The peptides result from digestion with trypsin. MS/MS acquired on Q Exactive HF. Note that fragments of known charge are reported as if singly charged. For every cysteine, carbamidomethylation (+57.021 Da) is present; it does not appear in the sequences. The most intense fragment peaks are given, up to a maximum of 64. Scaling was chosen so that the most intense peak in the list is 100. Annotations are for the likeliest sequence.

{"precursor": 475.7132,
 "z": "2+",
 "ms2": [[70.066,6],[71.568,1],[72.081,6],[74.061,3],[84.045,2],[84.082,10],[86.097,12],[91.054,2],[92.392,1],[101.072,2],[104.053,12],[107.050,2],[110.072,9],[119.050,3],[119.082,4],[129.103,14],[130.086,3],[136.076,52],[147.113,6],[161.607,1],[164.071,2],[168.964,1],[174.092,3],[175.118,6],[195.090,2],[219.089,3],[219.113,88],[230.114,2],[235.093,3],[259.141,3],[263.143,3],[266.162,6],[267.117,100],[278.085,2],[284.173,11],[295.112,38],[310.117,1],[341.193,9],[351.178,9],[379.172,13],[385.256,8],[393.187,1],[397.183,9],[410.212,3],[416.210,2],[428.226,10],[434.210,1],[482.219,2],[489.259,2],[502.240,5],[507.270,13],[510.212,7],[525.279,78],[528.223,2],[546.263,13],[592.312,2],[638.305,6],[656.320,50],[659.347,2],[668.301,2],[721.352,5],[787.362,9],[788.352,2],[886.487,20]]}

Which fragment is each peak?
147.113 is y1 +K | 284.173 is y2 +H | 341.193 is y3 +G | 428.226 is y4 +S | 525.279 is y5 +P | 263.143 is y5²⁺ | 656.320 is y6 +M | 787.362 is y7 +M | 295.112 is b2 +YM | 129.103 is y1-H2O | 130.086 is y1-NH3 | 266.162 is y2-H2O | 410.212 is y4-H2O | 507.270 is y5-H2O | 638.305 is y6-H2O | 267.117 is a2 | 195.090 is int GH | 379.172 is int PSGH | 70.066 is imm P | 84.082 is imm K-NH3 | 104.053 is imm M | 110.072 is imm H | 136.076 is imm Y

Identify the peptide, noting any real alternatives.
YMMPSGHK, 99%

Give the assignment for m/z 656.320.
You are looking at y6 at m/z 656.320, which corresponds to the last 6 residues (MPSGHK), charge 1+.

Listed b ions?
b2.

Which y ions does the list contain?
y1, y2, y3, y4, y5, y6 and y7.